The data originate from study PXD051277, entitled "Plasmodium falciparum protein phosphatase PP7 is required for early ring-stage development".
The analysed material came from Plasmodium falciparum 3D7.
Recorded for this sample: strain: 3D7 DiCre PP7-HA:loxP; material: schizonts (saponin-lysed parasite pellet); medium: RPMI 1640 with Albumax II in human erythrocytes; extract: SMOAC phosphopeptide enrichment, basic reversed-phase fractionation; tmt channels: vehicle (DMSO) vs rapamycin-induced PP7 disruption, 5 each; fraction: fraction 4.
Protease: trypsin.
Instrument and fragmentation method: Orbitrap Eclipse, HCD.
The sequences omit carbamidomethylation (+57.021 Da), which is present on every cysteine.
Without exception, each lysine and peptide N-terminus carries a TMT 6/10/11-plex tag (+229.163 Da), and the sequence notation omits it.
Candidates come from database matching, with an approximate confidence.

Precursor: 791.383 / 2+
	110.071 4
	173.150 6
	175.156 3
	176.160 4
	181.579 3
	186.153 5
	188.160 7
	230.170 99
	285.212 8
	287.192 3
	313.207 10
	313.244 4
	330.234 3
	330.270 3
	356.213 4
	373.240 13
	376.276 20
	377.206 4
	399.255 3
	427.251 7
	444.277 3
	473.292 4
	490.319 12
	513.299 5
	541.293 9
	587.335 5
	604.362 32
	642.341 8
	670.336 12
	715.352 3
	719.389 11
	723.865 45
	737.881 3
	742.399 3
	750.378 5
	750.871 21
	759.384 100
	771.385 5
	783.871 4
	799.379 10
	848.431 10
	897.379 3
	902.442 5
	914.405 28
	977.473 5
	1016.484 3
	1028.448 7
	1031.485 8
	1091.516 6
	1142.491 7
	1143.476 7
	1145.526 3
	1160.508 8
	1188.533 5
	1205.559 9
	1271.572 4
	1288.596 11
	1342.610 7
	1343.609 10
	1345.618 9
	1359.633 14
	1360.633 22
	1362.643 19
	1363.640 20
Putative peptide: M[Oxidation]NNEEDNNK (99%)
Modifications: oxidation on M1; Chemical formula: C57[13C]8H106N16[15N]2O25S; Monoisotopic mass: 1580.7506 Da; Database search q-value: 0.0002; Observed mass: 1580.751 Da
Assigned peaks: 230.170 -> tag ion, 376.276 -> y1, 377.206 -> b1, 427.251 -> b2-CH4SO, 473.292 -> y2-NH3, 490.319 -> y2, 541.293 -> b3-CH4SO, 587.335 -> y3-NH3, 604.362 -> y3, 670.336 -> b4-CH4SO, 719.389 -> y4, 759.384 -> prec-CH4SO^2, 799.379 -> b5-CH4SO, 848.431 -> y5, 914.405 -> b6-CH4SO, 977.473 -> y6, 1028.448 -> b7-CH4SO, 1091.516 -> y7, 1142.491 -> b8-CH4SO, 1188.533 -> y8-NH3, 1205.559 -> y8